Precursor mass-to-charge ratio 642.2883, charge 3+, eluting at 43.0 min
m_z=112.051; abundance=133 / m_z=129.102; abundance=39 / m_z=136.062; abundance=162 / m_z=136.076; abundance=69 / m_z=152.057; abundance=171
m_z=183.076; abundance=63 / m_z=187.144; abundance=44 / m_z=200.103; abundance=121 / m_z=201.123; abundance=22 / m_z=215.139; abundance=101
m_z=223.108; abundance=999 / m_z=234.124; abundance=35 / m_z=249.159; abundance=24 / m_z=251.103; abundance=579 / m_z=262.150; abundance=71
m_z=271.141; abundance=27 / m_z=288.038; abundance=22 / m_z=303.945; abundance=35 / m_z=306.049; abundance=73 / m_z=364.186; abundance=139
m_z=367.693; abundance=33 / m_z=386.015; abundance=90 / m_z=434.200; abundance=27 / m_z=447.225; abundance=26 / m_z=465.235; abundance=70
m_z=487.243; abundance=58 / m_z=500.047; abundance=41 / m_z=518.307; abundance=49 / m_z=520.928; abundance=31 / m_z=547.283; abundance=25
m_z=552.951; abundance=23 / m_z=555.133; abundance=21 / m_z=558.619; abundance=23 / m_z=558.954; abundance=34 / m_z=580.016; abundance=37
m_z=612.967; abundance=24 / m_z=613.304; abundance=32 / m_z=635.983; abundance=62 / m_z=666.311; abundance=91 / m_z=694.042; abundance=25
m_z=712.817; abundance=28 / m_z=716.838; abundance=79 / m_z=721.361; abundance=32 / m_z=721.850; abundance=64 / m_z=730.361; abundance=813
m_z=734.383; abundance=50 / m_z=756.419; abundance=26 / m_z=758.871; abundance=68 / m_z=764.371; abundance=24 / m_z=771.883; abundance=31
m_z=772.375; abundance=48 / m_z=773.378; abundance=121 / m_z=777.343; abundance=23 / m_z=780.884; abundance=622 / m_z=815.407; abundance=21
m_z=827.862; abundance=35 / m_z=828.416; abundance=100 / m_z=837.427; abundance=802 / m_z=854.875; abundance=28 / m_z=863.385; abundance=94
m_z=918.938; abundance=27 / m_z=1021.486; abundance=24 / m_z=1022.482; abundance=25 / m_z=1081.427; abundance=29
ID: AQATESQKMENC[Carbamidomethyl]LGDSR
Probability correct: 0.90
Chemical formula: C74H125N25O31S2
Theoretical neutral mass: 1923.8415 Da
Error: +0.8 ppm
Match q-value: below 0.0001
Explained peaks:
m_z=112.051; abundance=133; annotation=? / m_z=129.102; abundance=39; annotation=? / m_z=136.062; abundance=162; annotation=? / m_z=136.076; abundance=69; annotation=? / m_z=152.057; abundance=171; annotation=?
m_z=183.076; abundance=63; annotation=b2-NH3 / m_z=187.144; abundance=44; annotation=? / m_z=200.103; abundance=121; annotation=b2 / m_z=201.123; abundance=22; annotation=? / m_z=215.139; abundance=101; annotation=?
m_z=223.108; abundance=999; annotation=? / m_z=234.124; abundance=35; annotation=? / m_z=249.159; abundance=24; annotation=? / m_z=251.103; abundance=579; annotation=? / m_z=262.150; abundance=71; annotation=y2
m_z=271.141; abundance=27; annotation=b3 / m_z=288.038; abundance=22; annotation=? / m_z=303.945; abundance=35; annotation=? / m_z=306.049; abundance=73; annotation=? / m_z=364.186; abundance=139; annotation=?
m_z=367.693; abundance=33; annotation=? / m_z=386.015; abundance=90; annotation=? / m_z=434.200; abundance=27; annotation=y4 / m_z=447.225; abundance=26; annotation=? / m_z=465.235; abundance=70; annotation=?
m_z=487.243; abundance=58; annotation=? / m_z=500.047; abundance=41; annotation=? / m_z=518.307; abundance=49; annotation=? / m_z=520.928; abundance=31; annotation=? / m_z=547.283; abundance=25; annotation=y5
m_z=552.951; abundance=23; annotation=? / m_z=555.133; abundance=21; annotation=? / m_z=558.619; abundance=23; annotation=? / m_z=558.954; abundance=34; annotation=? / m_z=580.016; abundance=37; annotation=?
m_z=612.967; abundance=24; annotation=? / m_z=613.304; abundance=32; annotation=? / m_z=635.983; abundance=62; annotation=? / m_z=666.311; abundance=91; annotation=? / m_z=694.042; abundance=25; annotation=?
m_z=712.817; abundance=28; annotation=y12++ / m_z=716.838; abundance=79; annotation=? / m_z=721.361; abundance=32; annotation=? / m_z=721.850; abundance=64; annotation=? / m_z=730.361; abundance=813; annotation=?
m_z=734.383; abundance=50; annotation=? / m_z=756.419; abundance=26; annotation=? / m_z=758.871; abundance=68; annotation=? / m_z=764.371; abundance=24; annotation=? / m_z=771.883; abundance=31; annotation=?
m_z=772.375; abundance=48; annotation=? / m_z=773.378; abundance=121; annotation=? / m_z=777.343; abundance=23; annotation=y13++ / m_z=780.884; abundance=622; annotation=? / m_z=815.407; abundance=21; annotation=?
m_z=827.862; abundance=35; annotation=y14++ / m_z=828.416; abundance=100; annotation=? / m_z=837.427; abundance=802; annotation=? / m_z=854.875; abundance=28; annotation=y15-NH3++ / m_z=863.385; abundance=94; annotation=y15++
m_z=918.938; abundance=27; annotation=? / m_z=1021.486; abundance=24; annotation=? / m_z=1022.482; abundance=25; annotation=? / m_z=1081.427; abundance=29; annotation=y9
Probably mixed in: SYLTPVRDEESESQRK (3+, m/z 641.98): b2 251.103, b3 364.186, b4 465.235, y4 518.307, y6 734.383

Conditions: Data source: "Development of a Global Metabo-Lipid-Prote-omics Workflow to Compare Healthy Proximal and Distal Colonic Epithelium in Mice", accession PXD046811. The sample was obtained from Mus musculus. Conditions of this sample: genotype: wild type; health: healthy. For digestion, trypsin was used. Measured on Q Exactive HF-X (HCD).